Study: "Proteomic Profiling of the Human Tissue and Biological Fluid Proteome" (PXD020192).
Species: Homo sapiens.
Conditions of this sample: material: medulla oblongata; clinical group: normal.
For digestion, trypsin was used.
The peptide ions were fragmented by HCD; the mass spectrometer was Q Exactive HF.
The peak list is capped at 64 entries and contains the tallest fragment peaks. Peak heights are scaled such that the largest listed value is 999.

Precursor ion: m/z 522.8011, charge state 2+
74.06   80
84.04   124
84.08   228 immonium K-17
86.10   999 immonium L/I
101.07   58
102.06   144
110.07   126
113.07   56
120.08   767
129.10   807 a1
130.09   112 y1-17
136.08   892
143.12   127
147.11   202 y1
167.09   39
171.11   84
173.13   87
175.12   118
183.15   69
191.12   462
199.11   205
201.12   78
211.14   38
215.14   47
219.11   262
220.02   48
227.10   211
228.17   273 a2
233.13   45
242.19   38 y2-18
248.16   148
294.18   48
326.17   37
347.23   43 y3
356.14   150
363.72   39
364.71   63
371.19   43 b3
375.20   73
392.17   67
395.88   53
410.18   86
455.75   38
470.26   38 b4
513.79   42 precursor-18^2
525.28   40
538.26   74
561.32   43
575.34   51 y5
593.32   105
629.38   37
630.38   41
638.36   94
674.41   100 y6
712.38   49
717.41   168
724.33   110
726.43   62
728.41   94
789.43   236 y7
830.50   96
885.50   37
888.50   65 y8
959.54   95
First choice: (+57.02)-VVDVLDSIK
How sure: 75%
Lower-ranked matches: something unlisted (25%)
Neutral mass: 1043.588 Da